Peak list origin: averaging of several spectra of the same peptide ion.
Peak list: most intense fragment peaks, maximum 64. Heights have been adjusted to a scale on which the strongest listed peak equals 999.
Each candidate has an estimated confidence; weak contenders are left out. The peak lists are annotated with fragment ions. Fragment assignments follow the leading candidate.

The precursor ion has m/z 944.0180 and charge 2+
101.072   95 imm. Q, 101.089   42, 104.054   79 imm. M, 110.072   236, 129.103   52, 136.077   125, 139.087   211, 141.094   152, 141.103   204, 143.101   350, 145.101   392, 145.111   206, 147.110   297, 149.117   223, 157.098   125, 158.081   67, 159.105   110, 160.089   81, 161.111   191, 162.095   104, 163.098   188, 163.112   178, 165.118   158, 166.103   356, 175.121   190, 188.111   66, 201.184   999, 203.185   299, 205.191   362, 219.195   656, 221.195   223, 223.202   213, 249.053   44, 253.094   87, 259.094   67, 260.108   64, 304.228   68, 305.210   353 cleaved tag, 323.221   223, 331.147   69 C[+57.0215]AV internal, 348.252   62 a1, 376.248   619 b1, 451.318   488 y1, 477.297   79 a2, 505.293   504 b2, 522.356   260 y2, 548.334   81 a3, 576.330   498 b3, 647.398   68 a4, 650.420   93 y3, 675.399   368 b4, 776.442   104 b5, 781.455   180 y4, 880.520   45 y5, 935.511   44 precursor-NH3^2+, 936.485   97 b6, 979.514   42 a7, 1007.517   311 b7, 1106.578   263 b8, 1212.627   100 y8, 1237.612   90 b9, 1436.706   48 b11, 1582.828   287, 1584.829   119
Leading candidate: [+304.2054]-AEAVTC[+57.0215]AVMQAK[+304.2054] - 99%
Mods: an iTRAQ 8-plex tag on the N-terminus, carbamidomethylation on C6 and an iTRAQ 8-plex tag on K12
Cleavages seen: 11 of 11
From protein: UDP-N-acetylmuramoyl-L-alanyl-D-glutamate--2,6-diaminopimelate ligase (murE, P22188)
Protein positions: 445-456
Protein's organism: Escherichia coli
Residues the ladder does not order: none

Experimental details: The origin of the sample is Escherichia coli. Dissociation method: HCD.